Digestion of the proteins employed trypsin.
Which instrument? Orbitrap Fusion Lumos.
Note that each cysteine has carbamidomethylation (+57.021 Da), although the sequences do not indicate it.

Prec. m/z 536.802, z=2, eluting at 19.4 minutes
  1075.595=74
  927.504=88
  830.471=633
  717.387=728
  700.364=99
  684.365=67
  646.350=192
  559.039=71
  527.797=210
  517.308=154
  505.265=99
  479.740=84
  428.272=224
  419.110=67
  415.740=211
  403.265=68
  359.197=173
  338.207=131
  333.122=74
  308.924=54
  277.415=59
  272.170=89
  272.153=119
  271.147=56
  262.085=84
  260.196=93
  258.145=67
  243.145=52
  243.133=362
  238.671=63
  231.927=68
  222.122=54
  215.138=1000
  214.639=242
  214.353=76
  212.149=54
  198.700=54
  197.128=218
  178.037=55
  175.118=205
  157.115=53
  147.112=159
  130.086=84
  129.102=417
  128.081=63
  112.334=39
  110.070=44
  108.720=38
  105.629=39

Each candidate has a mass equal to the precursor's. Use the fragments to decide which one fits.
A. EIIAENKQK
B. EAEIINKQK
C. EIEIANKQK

Select A (EIIAENKQK). Matched fragment ions of the b and y series: 9 for A, 3 for B and 6 for C.

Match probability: 0.99
Peaks accounted for: y1 = 147.11, y3 = 403.27, y4 = 517.31, y5 = 646.35, y6 = 717.39, y6^2 = 359.20, y7 = 830.47, y7^2 = 415.74, b2 = 243.13, y1-H2O = 129.10, y1-NH3 = 130.09, y2-NH3 = 258.15, y6-NH3 = 700.36, b3-H2O = 338.21, a2 = 215.14, precursor-H2O^2 = 527.80, internal-NK = 243.15